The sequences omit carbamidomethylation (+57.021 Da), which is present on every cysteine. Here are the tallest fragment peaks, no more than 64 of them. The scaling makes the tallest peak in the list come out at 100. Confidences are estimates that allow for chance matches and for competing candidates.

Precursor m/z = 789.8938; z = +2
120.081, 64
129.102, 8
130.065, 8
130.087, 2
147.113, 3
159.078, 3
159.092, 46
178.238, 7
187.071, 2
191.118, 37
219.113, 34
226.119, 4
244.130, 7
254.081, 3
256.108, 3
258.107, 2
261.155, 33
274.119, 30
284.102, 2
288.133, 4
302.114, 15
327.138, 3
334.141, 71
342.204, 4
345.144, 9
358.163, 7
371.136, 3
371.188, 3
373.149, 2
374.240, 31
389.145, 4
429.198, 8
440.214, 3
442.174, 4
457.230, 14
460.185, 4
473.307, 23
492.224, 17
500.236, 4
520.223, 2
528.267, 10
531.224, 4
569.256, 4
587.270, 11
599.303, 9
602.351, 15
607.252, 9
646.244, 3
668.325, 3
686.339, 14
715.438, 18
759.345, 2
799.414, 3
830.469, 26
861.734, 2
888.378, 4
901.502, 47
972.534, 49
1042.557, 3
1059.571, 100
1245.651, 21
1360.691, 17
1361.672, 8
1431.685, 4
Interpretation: FADWSAADIEVLNK
P(correct): 99%
Other contenders: none
Bond coverage: 12 of 13 | Residues the ladder does not order: F1-A2
Explained peaks:
- 120.081: immonium F
- 129.102: y1-H2O+
- 130.087: y1-NH3+
- 147.113: y1+
- 159.078: int. SA
- 159.092: immonium W
- 187.071: int. AD
- 191.118: a2+
- 219.113: b2+
- 244.130: y2-NH3+
- 256.108: int. WS-H2O
- 258.107: int. AAD
- 261.155: y2+
- 274.119: int. WS
- 302.114: int. DW
- 334.141: b3+
- 342.204: int. IEV
- 345.144: int. SAAD
- 358.163: int. DIE
- 371.136: int. DWS-H2O
- 373.149: int. ADW
- 374.240: y3+
- 389.145: int. DWS
- 429.198: int. ADIE
- 457.230: int. DIEV
- 460.185: int. ADWS
- 473.307: y4+
- 492.224: a4+
- 520.223: b4+
- 602.351: y5+
- 607.252: b5+
- 715.438: y6+
- 830.469: y7+
- 901.502: y8+
- 972.534: y9+
- 1042.557: y10-NH3+
- 1059.571: y10+
- 1245.651: y11+
- 1360.691: y12+

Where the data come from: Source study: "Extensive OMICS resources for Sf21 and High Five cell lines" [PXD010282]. The study's record names Spodoptera frugiperda and Trichoplusia ni. Conditions of this sample: strain: High Five; material: cells; extract: tryptic peptides, high pH reversed-phase prefractionated; method: MaxQuant Andromeda peak list, HCD FTMS. Proteolysis was carried out with trypsin. Peaks come from MaxQuant's processed lists, in which most multiply charged fragments are given as 1+.